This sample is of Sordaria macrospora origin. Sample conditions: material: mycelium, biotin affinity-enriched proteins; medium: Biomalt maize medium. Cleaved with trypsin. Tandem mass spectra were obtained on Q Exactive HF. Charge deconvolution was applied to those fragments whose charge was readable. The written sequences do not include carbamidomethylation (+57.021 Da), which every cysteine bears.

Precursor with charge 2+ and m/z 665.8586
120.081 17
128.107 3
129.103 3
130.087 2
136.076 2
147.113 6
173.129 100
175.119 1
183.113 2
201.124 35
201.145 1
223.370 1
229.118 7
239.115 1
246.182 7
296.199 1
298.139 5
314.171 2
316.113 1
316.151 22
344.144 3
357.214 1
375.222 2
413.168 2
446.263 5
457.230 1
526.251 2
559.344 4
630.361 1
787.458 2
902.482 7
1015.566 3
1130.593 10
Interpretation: SLDLDS[Formyl]IIAEVK [high, 90%]
Modified residues: formylation on S6; Chemical formula: C58H99N13O22; Calculated monoisotopic mass: 1329.7028 Da; Precursor mass error: -0.1 ppm; Explained intensity: 88%; Backbone bonds with an ion: 9 of 11; Residues the ladder does not order: S1-L2, S6-I7
Identified fragments: 173.129 (a2), 201.124 (b2), 316.151 (b3), 1130.593 (y10), 246.182 (y2), 229.118 (int. LD), 902.482 (y8), 147.113 (y1), 446.263 (y4), 298.139 (b3-H2O), 559.344 (y5), 129.103 (y1-H2O), 1015.566 (y9), 344.144 (int. DLD), 787.458 (y7), 314.171 (int. IAE), 183.113 (b2-H2O), 526.251 (b5-H2O), 130.087 (y1-NH3), 375.222 (y3), 457.230 (int. LDLD), 357.214 (y3-H2O)